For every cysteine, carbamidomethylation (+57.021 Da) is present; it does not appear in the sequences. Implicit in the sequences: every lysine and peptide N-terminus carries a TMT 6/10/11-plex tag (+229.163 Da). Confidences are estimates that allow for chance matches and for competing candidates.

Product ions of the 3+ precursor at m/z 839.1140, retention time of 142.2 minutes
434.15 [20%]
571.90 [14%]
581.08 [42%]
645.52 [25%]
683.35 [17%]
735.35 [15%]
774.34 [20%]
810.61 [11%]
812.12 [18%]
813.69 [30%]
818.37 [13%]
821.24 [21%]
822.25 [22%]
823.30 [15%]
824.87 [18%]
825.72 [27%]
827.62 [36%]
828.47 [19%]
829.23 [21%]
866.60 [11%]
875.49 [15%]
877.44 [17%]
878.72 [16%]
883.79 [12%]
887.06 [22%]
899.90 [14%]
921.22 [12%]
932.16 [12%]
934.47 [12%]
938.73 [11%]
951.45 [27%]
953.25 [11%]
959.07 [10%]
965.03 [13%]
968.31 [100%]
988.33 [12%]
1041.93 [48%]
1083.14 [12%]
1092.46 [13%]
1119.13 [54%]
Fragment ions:
y4	434.15
y5	581.08
b10-H2O++	645.52
y15++	821.24
y7	822.25
y7 isotope	823.30
b6	875.49
y16++	877.44
y8-NH3	934.47
y8	951.45
b16-H2O++	959.07
b16++	968.31
b7	988.33
b17++	1041.93
b18-H2O++	1083.14
Rank 1: TDSQTLLATFGSLEQLFTASR (prob. 0.90)
Modified residues: only the fixed ones
Molecular formula: C108[13C]4H180N27[15N]O37
Theoretical neutral mass: 2514.3169 Da
Precursor error: +1.3 ppm
Backbone bonds with an ion: 7 of 20
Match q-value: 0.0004
Protein match: DNA excision repair protein ERCC-1 (Ercc1, P07903)
Position in protein: 248-268
Precursor neutral mass: 2514.320 Da
Order taken from the database: T1-T5, A8-L13, Q15-L16, T18-R21

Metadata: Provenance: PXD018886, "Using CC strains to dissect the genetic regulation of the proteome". The biological material was derived from Mus musculus. Proteins were cut into peptides with trypsin. Acquired on Orbitrap Fusion Lumos with CID. Fragment masses are of low resolution, good to about 0.5 m/z.